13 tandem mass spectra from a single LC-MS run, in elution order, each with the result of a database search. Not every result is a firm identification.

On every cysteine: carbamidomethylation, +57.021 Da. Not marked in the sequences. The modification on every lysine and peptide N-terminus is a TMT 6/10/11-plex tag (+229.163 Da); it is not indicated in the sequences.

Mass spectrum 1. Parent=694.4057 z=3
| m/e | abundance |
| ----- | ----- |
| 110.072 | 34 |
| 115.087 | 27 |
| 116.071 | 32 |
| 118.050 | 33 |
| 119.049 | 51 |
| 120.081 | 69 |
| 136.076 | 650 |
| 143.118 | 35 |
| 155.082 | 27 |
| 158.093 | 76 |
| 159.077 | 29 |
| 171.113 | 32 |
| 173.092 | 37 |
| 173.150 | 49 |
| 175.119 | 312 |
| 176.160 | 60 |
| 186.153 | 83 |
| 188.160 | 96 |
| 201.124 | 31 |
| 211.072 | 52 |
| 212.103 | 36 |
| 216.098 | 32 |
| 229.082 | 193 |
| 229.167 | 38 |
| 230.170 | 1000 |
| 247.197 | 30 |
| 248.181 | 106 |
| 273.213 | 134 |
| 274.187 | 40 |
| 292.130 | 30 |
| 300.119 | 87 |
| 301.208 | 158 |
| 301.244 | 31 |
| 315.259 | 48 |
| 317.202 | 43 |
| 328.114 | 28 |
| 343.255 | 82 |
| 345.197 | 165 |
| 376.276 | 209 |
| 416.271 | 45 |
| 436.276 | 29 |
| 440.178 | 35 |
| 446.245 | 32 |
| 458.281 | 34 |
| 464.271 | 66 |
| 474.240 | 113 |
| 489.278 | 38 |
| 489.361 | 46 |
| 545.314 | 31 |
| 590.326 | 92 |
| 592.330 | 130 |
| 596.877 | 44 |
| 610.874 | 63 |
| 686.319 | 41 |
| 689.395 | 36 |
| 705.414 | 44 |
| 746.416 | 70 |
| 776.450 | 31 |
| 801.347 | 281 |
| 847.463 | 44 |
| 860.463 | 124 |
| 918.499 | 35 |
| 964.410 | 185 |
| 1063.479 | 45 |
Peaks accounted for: 175.119 y_1, 860.463 y_8, 301.208 b_1, 464.271 b_2, 592.330 b_3, 705.414 b_4, 776.450 b_5, 610.874 b_7 2+, 158.093 y_1-NH3, 273.213 a_1, 436.276 a_2, 292.130 internal FSG, 120.081 Imm-F, 136.076 Imm-Y, 230.170 tag ion
Leading candidate: AYQLASKPPSFSGLR with an M+1 precursor
Certainty: 0.99

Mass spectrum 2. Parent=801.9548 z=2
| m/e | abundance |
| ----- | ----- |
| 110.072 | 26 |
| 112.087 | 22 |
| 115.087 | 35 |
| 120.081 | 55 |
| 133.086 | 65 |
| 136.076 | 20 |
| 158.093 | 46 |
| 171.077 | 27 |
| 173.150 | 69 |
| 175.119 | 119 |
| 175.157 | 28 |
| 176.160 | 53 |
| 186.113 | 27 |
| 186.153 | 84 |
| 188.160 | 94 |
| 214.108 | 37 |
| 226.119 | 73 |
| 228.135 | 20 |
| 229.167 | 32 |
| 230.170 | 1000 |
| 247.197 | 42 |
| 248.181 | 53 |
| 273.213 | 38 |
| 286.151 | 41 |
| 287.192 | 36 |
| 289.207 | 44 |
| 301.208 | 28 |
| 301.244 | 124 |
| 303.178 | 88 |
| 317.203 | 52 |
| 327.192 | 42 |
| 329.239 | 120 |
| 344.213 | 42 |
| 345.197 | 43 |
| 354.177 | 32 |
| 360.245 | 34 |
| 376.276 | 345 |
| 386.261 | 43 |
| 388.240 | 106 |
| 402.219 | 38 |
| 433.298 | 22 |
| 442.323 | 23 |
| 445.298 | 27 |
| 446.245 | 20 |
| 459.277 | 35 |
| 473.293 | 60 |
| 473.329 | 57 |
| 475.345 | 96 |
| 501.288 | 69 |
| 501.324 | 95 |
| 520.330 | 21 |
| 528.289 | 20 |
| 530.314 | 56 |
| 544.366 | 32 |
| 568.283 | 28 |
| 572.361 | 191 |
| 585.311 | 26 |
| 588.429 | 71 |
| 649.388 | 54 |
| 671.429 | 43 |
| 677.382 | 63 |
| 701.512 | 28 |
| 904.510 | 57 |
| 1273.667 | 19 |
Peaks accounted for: 175.119 y_1, 303.178 y_2, 528.289 y_4, 585.311 y_5, 1273.667 y_12, 329.239 b_1, 386.261 b_2, 473.293 b_3, 530.314 b_4, 677.382 b_5, 904.510 b_7, 158.093 y_1-NH3, 286.151 y_2-NH3, 568.283 y_5-NH3, 301.244 a_1, 445.298 a_3, 649.388 a_5, 354.177 internal PQQ, 112.087 Imm-R-NH3, 120.081 Imm-F, 230.170 tag ion
Leading candidate: VGSGFINLGPQQR with an M+1 precursor
Certainty: 0.99

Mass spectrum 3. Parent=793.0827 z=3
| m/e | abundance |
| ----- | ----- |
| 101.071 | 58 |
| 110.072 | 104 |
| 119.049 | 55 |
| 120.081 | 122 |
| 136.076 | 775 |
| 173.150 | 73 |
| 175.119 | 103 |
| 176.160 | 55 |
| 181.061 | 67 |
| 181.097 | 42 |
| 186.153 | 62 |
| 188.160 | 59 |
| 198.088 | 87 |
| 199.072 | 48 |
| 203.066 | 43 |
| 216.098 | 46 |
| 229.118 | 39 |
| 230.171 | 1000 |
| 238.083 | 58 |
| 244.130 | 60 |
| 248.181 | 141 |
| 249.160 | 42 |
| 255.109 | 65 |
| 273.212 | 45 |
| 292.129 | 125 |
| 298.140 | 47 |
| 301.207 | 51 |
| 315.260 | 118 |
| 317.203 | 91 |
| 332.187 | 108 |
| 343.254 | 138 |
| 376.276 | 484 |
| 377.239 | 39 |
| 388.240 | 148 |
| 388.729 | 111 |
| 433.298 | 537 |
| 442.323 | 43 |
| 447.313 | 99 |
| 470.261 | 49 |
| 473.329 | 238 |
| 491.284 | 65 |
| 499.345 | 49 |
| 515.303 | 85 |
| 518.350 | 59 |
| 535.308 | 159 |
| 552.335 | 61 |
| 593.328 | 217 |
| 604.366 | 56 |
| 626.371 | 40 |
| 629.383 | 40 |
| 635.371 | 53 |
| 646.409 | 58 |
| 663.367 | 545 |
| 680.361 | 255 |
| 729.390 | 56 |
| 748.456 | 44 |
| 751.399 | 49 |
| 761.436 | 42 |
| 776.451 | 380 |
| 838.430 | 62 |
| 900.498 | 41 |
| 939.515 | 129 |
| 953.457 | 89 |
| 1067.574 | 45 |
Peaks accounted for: 376.276 y_1, 433.298 y_2, 593.328 y_3, 680.361 y_4, 751.399 y_5, 838.430 y_6, 953.457 y_7, 317.203 b_1, 388.240 b_2, 535.308 b_3, 663.367 b_4, 776.451 b_5, 939.515 b_6, 1067.574 b_7, 635.371 a_4, 748.456 a_5, 198.088 internal QS-H2O, 203.066 internal DS, 216.098 internal QS, 229.118 internal ID, 244.130 internal SGV, 292.129 internal YQ, 101.071 Imm-Q, 120.081 Imm-F, 136.076 Imm-Y, 230.171 tag ion
Leading candidate: SAFQLYQSGVIDSASCGK with an M+1 precursor
Certainty: 0.99

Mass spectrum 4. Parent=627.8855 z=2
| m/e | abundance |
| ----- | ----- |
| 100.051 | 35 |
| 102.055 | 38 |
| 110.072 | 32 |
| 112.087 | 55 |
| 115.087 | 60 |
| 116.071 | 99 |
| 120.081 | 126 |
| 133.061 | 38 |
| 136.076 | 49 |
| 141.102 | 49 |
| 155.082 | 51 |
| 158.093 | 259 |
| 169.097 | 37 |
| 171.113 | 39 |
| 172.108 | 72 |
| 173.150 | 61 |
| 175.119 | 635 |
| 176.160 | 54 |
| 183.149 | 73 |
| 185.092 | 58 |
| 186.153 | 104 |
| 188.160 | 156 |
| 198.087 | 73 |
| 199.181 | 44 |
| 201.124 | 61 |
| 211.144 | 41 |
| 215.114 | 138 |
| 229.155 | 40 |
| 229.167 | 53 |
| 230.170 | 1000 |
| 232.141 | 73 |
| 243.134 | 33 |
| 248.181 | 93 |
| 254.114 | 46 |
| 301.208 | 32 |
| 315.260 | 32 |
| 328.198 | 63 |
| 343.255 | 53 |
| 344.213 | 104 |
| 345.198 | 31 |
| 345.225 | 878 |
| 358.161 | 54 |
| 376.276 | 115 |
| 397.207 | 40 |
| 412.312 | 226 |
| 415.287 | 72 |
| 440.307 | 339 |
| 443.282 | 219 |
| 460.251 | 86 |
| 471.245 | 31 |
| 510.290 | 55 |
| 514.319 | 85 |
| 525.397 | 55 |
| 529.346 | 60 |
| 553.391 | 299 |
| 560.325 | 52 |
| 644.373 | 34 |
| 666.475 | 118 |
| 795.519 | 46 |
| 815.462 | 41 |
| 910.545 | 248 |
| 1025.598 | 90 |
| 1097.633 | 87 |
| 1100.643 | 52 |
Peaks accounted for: 175.119 y_1, 232.141 y_2, 345.225 y_3, 460.251 y_4, 815.462 y_7, 440.307 b_2, 553.391 b_3, 666.475 b_4, 795.519 b_5, 910.545 b_6, 158.093 y_1-NH3, 215.114 y_2-NH3, 328.198 y_3-NH3, 412.312 a_2, 525.397 a_3, 171.113 internal IG, 243.134 internal LE, 358.161 internal LED, 471.245 internal LLED, 102.055 Imm-E, 112.087 Imm-R-NH3, 230.170 tag ion
Leading candidate: PILLEDIGR
Certainty: 0.99

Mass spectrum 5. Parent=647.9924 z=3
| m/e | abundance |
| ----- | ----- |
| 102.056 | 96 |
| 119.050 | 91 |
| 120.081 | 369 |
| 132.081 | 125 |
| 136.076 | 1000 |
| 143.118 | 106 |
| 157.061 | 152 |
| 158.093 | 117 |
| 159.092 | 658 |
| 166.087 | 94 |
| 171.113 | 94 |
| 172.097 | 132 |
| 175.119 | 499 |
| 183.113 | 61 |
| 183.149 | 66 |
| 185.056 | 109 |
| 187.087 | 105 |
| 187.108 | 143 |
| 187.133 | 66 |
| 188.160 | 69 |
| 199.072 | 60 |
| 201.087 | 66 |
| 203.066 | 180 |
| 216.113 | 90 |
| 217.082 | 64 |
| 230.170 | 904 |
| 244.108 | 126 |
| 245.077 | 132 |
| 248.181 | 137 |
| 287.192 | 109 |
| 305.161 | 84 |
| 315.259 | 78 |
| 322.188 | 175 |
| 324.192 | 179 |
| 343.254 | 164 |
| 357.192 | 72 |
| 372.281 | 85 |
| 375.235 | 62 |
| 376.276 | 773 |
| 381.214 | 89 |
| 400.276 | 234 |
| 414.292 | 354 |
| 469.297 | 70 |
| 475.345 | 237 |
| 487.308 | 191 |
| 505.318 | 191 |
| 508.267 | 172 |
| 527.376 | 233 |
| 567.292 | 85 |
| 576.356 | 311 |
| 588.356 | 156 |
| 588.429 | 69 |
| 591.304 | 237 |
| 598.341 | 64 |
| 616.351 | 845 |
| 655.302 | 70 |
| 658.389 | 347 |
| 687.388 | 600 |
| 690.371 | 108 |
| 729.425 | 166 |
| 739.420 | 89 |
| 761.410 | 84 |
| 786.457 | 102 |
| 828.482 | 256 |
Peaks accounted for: 175.119 y_1, 322.188 y_2, 508.267 y_3, 655.302 y_4, 287.192 b_1, 400.276 b_2, 487.308 b_3, 616.351 b_4, 687.388 b_5, 786.457 b_6, 158.093 y_1-NH3, 305.161 y_2-NH3, 591.304 y_4-CH4SO, 690.371 y_5-CH4SO, 761.410 y_6-CH4SO, 469.297 b_3-H2O, 598.341 b_4-H2O, 372.281 a_2, 588.356 a_4, 102.056 Imm-E, 120.081 Imm-F, 159.092 Imm-W, 230.170 tag ion
Leading candidate: GISEAVSDEAVM[+15.9949]WFR
Certainty: 0.99

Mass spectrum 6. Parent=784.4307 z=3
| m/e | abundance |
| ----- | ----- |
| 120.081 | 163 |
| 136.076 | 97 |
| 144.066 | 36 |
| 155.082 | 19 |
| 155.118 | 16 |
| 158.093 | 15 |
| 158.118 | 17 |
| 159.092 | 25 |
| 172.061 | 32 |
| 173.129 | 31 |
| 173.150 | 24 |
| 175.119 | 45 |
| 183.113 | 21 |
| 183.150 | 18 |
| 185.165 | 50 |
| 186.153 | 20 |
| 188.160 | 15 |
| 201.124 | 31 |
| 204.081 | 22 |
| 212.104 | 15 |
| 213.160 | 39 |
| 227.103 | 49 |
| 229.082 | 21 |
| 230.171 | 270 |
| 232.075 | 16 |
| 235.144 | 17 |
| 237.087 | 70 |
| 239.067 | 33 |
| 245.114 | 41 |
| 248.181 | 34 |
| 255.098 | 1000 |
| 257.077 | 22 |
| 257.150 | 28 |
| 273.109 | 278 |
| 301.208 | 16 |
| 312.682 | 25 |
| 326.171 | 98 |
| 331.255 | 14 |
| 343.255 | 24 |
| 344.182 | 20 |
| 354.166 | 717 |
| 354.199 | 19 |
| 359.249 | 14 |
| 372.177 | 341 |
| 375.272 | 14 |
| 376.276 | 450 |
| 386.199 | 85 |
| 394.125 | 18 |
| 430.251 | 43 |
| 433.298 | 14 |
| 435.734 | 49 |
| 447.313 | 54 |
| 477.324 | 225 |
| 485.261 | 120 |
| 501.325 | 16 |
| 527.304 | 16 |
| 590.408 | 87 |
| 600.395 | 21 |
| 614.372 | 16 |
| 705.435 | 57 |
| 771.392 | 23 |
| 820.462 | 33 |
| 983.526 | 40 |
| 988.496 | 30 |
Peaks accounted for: 376.276 y_1, 447.313 y_2, 430.251 b_2, 527.304 b_3, 771.392 b_5, 359.249 y_1-NH3, 136.076 Imm-Y, 230.171 tag ion
Leading candidate: EAPPM[+15.9949]VVVGMVGYVETAK
Certainty: 0.65

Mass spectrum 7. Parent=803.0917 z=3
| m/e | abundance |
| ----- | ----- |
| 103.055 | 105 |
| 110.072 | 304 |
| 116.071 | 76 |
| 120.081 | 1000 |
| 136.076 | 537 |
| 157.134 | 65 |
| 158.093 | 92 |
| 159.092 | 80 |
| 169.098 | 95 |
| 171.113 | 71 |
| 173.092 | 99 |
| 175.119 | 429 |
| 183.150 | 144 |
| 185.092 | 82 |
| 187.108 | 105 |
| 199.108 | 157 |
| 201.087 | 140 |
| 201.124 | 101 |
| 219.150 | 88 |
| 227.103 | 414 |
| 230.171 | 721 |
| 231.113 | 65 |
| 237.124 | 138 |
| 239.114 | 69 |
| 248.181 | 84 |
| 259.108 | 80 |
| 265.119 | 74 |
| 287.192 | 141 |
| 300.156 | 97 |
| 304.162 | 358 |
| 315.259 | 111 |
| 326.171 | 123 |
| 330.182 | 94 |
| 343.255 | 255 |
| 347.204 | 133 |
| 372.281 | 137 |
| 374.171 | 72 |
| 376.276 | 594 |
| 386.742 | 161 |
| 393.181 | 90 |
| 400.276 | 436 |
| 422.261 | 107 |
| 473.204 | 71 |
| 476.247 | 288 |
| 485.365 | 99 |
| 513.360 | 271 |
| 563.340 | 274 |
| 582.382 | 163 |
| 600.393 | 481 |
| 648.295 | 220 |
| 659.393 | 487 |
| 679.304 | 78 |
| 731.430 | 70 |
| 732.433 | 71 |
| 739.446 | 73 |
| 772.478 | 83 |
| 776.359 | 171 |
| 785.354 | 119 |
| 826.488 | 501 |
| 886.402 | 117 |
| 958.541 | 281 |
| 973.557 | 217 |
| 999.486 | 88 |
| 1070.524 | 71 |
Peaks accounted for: 175.119 y_1, 347.204 y_3, 476.247 y_4, 648.295 y_6, 785.354 y_7, 393.181 y_7 2+, 886.402 y_8, 999.486 y_9, 1070.524 y_10, 343.255 b_1, 400.276 b_2, 513.360 b_3, 600.393 b_4, 826.488 b_6, 973.557 b_7, 158.093 y_1-NH3, 582.382 b_4-H2O, 315.259 a_1, 372.281 a_2, 485.365 a_3, 171.113 internal GL, 173.092 internal AT, 185.092 internal SP, 199.108 internal PE-CO, 201.087 internal EA, 201.124 internal LS, 227.103 internal PE, 237.124 internal TY-CO, 239.114 internal TH, 265.119 internal TY, 374.171 internal PEF, 110.072 Imm-H, 120.081 Imm-F, 136.076 Imm-Y, 230.171 tag ion
Leading candidate: IGLSPEFVTYALTHGDEATR with an M+1 precursor
Certainty: 0.99

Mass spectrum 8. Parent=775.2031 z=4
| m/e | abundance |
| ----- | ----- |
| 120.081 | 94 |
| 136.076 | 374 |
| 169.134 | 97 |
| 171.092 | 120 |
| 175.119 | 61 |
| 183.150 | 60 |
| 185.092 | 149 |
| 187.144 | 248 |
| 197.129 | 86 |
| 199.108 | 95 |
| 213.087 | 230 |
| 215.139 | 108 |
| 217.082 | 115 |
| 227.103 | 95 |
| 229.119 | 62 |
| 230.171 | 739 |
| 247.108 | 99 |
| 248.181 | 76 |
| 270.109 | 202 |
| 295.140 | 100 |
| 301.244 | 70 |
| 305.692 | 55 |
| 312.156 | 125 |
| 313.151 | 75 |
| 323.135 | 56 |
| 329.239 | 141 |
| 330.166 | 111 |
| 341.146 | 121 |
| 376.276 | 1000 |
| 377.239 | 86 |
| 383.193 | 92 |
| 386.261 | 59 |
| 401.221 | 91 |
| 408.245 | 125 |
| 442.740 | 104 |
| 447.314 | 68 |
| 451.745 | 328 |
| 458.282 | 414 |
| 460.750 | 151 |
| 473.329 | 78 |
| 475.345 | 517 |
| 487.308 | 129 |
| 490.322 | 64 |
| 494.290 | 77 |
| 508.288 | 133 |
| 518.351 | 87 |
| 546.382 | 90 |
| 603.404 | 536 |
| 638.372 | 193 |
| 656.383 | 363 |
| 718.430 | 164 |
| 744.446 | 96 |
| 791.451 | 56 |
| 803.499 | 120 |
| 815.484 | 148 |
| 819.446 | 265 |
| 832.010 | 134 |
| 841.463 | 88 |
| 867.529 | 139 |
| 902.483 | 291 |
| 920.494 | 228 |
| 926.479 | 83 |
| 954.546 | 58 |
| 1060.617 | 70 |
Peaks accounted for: 376.276 y_1, 475.345 y_2, 546.382 y_3, 603.404 y_4, 718.430 y_5, 815.484 y_6, 408.245 y_6 2+, 803.499 y_13 2+, 832.010 y_14 2+, 867.529 y_15 2+, 329.239 b_1, 458.282 b_2, 656.383 b_4, 819.446 b_5, 920.494 b_6, 638.372 b_4-H2O, 902.483 b_6-H2O, 301.244 a_1, 791.451 a_5, 185.092 internal PD-CO, 187.144 internal TI-CO, 197.129 internal TI-H2O, 199.108 internal PT, 213.087 internal PD, 215.139 internal TI, 217.082 internal DT, 227.103 internal EP, 229.119 internal ID, 270.109 internal PDG, 312.156 internal TID-H2O, 330.166 internal TID, 341.146 internal PDGA, 383.193 internal LPDG, 136.076 Imm-Y, 230.171 tag ion
Leading candidate: VEPTYTIDTLAGPIRPTLLPDGAVK with an M+2 precursor
Certainty: 0.99

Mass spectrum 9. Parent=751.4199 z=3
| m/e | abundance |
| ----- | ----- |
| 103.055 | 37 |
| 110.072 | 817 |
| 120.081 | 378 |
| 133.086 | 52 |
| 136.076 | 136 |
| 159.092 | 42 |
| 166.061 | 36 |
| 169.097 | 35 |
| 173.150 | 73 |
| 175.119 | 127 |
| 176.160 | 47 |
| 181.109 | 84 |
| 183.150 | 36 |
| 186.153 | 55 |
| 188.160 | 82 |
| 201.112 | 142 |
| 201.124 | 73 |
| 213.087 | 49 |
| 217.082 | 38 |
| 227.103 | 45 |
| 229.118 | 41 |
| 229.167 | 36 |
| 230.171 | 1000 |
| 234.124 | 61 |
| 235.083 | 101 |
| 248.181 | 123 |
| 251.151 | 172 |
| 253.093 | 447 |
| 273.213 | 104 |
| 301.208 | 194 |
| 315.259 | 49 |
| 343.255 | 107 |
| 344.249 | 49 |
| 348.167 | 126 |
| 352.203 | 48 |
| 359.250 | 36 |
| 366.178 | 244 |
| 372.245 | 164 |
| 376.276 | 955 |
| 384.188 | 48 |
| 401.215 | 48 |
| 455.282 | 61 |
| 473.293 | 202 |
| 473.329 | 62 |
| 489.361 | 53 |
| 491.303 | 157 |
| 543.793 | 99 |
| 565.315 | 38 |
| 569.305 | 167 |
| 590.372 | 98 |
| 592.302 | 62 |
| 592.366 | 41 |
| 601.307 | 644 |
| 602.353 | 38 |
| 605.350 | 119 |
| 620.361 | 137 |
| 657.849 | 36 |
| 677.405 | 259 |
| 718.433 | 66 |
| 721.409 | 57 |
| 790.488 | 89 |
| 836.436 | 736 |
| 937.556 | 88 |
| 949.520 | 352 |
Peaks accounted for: 376.276 y_1, 491.303 y_2, 590.372 y_3, 677.405 y_4, 790.488 y_5, 937.556 y_6, 301.208 b_1, 372.245 b_2, 473.293 b_3, 620.361 b_4, 721.409 b_5, 836.436 b_6, 949.520 b_7, 543.793 b_8 2+, 601.307 b_9 2+, 657.849 b_10 2+, 359.250 y_1-NH3, 455.282 b_3-H2O, 602.353 b_4-H2O, 592.302 b_9-H2O 2+, 273.213 a_1, 344.249 a_2, 592.366 a_4, 201.124 internal LS, 217.082 internal TD, 229.118 internal DL, 251.151 internal LH, 253.093 internal HD, 366.178 internal DLH, 110.072 Imm-H, 120.081 Imm-F, 230.171 tag ion
Leading candidate: AATFTDLHDIFLSVDK with an M+1 precursor
Certainty: 0.99

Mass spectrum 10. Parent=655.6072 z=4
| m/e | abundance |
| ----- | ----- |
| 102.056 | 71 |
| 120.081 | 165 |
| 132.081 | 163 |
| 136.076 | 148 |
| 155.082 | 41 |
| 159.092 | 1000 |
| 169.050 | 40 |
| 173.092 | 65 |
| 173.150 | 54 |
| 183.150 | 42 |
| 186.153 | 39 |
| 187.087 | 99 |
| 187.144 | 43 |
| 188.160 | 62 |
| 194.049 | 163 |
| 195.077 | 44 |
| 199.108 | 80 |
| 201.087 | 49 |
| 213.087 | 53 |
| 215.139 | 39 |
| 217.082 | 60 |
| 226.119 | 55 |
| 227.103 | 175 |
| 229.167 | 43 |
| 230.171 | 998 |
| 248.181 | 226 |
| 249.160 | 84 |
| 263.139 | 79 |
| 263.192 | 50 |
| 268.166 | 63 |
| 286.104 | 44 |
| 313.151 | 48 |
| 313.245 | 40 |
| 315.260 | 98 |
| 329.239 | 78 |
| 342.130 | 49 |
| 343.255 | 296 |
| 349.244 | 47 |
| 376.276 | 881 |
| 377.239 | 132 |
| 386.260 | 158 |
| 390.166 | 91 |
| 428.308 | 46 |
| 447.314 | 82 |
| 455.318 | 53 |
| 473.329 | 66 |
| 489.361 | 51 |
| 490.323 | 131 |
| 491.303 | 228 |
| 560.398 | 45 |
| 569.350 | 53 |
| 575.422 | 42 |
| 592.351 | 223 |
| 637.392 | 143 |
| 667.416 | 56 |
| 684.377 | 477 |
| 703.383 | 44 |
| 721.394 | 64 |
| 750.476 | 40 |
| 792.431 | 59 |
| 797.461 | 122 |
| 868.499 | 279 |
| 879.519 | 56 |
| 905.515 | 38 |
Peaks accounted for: 376.276 y_1, 491.303 y_2, 592.351 y_3, 721.394 y_4, 792.431 y_5, 905.515 y_6, 343.255 b_1, 569.350 b_3, 684.377 b_4, 797.461 b_5, 868.499 b_6, 703.383 y_4-H2O, 315.260 a_1, 155.082 internal AT-H2O, 173.092 internal AT, 187.144 internal TL-CO, 199.108 internal PE-CO, 201.087 internal AE, 215.139 internal TL, 217.082 internal SE, 227.103 internal PE, 342.130 internal PED, 102.056 Imm-E, 159.092 Imm-W, 230.171 tag ion
Leading candidate: LPEDLAWSESAATLLAETDK with an M+1 precursor
Certainty: 0.99

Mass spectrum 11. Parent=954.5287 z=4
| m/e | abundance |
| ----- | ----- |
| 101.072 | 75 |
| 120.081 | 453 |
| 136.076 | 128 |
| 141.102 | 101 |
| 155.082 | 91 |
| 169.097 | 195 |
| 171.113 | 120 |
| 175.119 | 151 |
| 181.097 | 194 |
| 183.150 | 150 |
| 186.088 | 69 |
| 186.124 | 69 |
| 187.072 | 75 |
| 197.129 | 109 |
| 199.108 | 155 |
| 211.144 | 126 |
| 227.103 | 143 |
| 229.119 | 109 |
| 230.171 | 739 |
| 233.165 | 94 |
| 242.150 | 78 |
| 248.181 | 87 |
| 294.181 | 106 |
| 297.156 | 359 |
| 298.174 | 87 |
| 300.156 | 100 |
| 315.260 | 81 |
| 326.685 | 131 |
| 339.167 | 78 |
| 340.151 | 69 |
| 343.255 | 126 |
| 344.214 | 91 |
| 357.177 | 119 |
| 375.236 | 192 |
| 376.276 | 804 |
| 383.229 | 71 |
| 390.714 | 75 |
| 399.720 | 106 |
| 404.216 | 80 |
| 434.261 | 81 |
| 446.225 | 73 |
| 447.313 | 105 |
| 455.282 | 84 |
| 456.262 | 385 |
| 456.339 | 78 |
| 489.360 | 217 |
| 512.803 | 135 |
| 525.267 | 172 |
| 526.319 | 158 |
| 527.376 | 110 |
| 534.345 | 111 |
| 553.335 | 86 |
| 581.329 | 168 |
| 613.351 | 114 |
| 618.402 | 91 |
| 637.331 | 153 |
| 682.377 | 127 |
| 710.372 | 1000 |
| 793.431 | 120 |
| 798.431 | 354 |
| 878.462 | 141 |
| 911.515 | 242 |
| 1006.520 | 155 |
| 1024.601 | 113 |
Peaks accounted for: 175.119 y_1, 375.236 y_3, 637.331 y_5, 793.431 y_13 2+, 434.261 b_2, 581.329 b_3, 710.372 b_4, 878.462 b_6, 1006.520 b_7, 553.335 a_3, 682.377 a_4, 297.156 internal PAQ, 298.174 internal LSP, 300.156 internal LDA, 339.167 internal SPGP, 357.177 internal QLD, 383.229 internal PTLA, 525.267 internal PAQLD, 101.072 Imm-Q, 120.081 Imm-F, 230.171 tag ion
Leading candidate: FGFEPAQLDALQPTLAVLSPGPGKPADFDLSR with an M+2 precursor
Certainty: 0.90

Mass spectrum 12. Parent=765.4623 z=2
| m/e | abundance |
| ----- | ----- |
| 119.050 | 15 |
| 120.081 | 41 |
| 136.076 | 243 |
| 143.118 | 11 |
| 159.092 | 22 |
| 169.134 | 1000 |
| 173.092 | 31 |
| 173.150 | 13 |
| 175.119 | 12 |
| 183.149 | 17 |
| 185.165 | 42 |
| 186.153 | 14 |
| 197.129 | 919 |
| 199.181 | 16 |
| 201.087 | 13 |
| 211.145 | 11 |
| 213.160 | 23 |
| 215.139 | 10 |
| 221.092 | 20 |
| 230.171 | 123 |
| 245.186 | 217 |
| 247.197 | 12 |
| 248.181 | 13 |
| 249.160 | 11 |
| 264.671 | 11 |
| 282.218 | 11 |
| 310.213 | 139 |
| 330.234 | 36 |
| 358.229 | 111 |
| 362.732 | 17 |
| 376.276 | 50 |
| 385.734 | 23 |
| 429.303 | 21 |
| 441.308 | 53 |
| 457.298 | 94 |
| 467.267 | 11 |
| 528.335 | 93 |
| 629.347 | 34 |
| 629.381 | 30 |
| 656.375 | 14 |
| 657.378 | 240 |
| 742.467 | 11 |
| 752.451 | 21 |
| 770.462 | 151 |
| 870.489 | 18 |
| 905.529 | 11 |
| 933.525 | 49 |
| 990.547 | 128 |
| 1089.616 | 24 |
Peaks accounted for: 245.186 y_2, 441.308 y_4, 358.229 b_1, 457.298 b_2, 528.335 b_3, 657.378 b_4, 770.462 b_5, 933.525 b_6, 990.547 b_7, 1089.616 b_8, 752.451 b_5-H2O, 330.234 a_1, 429.303 a_2, 629.381 a_4, 742.467 a_5, 905.529 a_6, 310.213 internal PVI, 136.076 Imm-Y, 230.171 tag ion
Leading candidate: QVAELYGVPVIL
Certainty: 0.99

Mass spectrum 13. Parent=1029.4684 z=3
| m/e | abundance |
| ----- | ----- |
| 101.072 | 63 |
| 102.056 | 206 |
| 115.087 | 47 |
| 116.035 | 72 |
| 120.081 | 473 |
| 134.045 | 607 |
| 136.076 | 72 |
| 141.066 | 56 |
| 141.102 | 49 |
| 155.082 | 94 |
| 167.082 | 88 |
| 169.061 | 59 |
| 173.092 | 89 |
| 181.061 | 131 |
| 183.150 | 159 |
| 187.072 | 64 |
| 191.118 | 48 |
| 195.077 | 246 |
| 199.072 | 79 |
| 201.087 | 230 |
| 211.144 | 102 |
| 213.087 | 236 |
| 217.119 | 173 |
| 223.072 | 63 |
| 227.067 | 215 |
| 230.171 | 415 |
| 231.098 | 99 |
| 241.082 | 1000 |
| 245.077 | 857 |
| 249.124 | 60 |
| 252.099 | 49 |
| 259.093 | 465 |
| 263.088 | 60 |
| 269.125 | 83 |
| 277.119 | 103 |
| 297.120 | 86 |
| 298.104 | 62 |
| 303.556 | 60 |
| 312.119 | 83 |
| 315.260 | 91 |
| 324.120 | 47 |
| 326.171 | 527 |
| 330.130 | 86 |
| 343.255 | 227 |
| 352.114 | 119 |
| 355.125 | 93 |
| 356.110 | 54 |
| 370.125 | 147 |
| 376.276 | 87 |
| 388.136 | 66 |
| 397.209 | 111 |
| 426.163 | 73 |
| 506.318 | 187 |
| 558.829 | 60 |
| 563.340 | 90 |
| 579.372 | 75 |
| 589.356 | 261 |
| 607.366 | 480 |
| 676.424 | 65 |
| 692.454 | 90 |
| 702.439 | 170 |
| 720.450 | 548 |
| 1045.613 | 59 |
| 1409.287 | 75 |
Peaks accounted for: 134.045 y_1, 263.088 y_2, 343.255 b_1, 506.318 b_2, 607.366 b_3, 720.450 b_4, 1045.613 b_7, 116.035 y_1-H2O, 245.077 y_2-H2O, 589.356 b_3-H2O, 702.439 b_4-H2O, 315.260 a_1, 579.372 a_3, 692.454 a_4, 312.119 internal EEA-H2O, 326.171 internal PLD, 330.130 internal EEA, 370.125 internal EEE-H2O, 388.136 internal EEE, 397.209 internal PLDA, 102.056 Imm-E, 120.081 Imm-F, 136.076 Imm-Y, 230.171 tag ion
Leading candidate: LYTIPLDAFEEEEEAAAEEGGAEEED with an M+1 precursor
Certainty: 0.90

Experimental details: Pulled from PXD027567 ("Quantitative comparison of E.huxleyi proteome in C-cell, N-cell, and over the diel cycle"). Origin (species): Emiliania huxleyi. Digestion protease: trypsin. Precursors were fragmented using HCD; instrument: Q Exactive HF.